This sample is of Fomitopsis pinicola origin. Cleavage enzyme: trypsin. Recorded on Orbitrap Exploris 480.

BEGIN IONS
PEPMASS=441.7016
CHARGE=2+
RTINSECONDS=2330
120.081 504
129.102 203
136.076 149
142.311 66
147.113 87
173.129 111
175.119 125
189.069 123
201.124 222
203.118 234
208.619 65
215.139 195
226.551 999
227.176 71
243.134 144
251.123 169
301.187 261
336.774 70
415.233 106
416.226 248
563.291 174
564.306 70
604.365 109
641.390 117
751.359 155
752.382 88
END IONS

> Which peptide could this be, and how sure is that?
MGMFPSGR [0.98]

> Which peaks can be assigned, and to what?
Imm-F 120.081, y4+ 416.226, y5+ 563.291, y7+ 751.359, y1+ 175.119, b2+ 189.069, y4++ 208.619